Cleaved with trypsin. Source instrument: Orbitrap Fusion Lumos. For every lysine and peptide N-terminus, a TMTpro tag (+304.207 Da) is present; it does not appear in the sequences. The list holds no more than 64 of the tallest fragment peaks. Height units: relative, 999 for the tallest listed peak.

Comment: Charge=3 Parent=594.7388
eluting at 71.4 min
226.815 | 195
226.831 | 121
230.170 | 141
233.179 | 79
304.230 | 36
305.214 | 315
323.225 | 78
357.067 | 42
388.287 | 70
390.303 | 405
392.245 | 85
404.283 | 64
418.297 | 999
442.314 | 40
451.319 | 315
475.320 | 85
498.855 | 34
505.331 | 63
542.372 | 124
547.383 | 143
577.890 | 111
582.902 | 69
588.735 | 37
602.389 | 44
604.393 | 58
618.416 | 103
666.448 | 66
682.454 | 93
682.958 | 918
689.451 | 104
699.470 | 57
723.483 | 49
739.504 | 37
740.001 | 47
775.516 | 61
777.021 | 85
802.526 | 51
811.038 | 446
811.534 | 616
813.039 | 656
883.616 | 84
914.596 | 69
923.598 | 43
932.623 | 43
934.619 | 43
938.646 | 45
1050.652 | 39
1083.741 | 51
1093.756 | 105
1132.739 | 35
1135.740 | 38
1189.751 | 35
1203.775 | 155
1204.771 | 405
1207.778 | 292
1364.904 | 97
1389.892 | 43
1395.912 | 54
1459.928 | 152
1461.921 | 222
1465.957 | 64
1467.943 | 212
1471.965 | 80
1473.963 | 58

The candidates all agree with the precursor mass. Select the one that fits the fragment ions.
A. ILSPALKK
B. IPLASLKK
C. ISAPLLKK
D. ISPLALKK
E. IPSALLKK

B
b and y ions matched: 10 for A, 12 for B, 9 for C, 10 for D and 9 for E.

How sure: very strong, 98%
Peak labels: {"y1 +K": 451.319, "y2 +K": 883.616, "y2++": 442.314, "y3++ +L": 498.855, "y4 +S": 1083.741, "y4++": 542.372, "y5++ +A": 577.890, "y7 +PL": 1364.904, "y7++": 682.958, "b1 +I": 418.297, "b4 +PLA": 699.470, "b7++ +SLK": 666.448, "a1": 390.303, "p-H2O+++": 588.735, "int PLASLK": 914.596, "cleaved tag": 305.214}